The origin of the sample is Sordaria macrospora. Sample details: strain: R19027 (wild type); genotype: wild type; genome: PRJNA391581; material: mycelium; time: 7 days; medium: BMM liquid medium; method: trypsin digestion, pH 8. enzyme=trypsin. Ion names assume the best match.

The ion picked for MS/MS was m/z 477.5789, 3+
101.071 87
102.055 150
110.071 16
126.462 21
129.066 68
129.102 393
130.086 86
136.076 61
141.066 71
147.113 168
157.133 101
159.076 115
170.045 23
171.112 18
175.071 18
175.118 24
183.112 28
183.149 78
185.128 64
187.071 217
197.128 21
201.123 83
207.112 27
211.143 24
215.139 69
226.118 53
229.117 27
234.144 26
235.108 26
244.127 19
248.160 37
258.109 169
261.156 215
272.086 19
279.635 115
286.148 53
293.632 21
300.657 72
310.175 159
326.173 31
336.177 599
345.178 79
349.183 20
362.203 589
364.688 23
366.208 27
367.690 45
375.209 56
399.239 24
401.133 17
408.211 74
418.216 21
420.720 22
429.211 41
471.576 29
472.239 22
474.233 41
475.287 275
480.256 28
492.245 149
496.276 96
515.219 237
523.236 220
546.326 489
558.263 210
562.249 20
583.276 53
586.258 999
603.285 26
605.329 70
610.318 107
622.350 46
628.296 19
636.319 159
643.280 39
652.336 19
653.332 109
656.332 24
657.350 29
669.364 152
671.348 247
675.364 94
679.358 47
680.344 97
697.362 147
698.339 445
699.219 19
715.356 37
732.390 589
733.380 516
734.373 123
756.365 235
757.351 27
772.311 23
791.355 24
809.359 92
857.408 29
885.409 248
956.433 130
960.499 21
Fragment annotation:
a2+: 101.071
immonium E: 102.055
b2+: 129.066
y1-H2O+: 129.102
y1-NH3+: 130.086
y1+: 147.113
int. AI-CO: 157.133
int. DA-CO: 159.076
int. IG: 171.112
int. AI: 185.128
int. DA: 187.071
int. IT-H2O: 197.128
int. IT: 215.139
y2-NH3+: 244.127
int. GEA: 258.109
y2+: 261.156
b6++: 293.632
y3-NH3+: 345.178
y3+: 362.203
p-H2O+++: 471.576
y4+: 475.287
b5+: 515.219
y5+: 546.326
a6+: 558.263
b6+: 586.258
y6-H2O+: 657.350
y13-H2O++: 671.348
y6+: 675.364
y13++: 680.344
y7-NH3+: 715.356
y7+: 732.390
b8+: 756.365
a9+: 857.408
b9+: 885.409
b10+: 956.433
Top hit: AGDRDAIGEAITNK - firm, 99%
Chemical formula: C58H99N19O23; Theoretical neutral mass: 1429.7161 Da; Bonds covered: 11 of 13; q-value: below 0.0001; Neutral mass: 1429.715 Da